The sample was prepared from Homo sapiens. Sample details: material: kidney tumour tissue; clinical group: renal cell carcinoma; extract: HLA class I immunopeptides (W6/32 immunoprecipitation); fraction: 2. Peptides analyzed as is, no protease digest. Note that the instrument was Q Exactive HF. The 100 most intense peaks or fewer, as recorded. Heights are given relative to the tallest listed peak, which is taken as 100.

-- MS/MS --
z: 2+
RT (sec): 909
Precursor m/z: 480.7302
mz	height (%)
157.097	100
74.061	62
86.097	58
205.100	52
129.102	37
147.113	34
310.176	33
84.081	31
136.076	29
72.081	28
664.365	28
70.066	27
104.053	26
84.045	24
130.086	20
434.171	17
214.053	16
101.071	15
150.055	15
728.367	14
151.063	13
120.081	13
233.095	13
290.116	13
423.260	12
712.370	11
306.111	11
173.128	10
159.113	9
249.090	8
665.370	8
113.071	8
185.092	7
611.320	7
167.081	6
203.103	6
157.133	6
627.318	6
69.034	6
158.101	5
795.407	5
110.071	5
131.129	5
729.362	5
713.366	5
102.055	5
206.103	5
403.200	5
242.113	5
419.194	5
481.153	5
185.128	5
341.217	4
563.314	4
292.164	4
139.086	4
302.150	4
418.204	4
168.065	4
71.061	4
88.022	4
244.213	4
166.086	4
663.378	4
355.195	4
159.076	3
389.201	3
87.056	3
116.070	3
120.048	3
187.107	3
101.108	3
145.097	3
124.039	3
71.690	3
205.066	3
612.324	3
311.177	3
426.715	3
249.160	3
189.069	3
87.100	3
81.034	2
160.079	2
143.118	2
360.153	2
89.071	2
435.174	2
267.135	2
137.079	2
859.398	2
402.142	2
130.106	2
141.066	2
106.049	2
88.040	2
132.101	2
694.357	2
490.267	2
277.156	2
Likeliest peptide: TM(ox)TGMLYK, probability 65% / TMTGM(ox)LYK, probability 35%
Same sequence; the site is what is uncertain.
Marked peaks (best match):
- 147.113: y1
- 310.176: y2
- 423.260: y3
- 611.320: y5
- 712.370: y6
- 859.398: y7
- 249.090: b2
- 129.102: y1-18
- 130.086: y1-17
- 292.164: y2-18
- 694.357: y6-18
- 795.407: y7-64
- 185.092: b2-64
- 74.061: a1
- 290.116: internal TGM
- 302.150: internal GML
- 306.111: internal M(ox)TG
- 403.200: internal TGML
- 84.081: immonium K-17
- 86.097: immonium L/I
- 101.108: immonium K
- 104.053: immonium M
- 136.076: immonium Y
- 87.100: immonium L/I isotope
- 130.106: y1-18 isotope
- 137.079: immonium Y isotope
- 311.177: y2 isotope
- 612.324: y5 isotope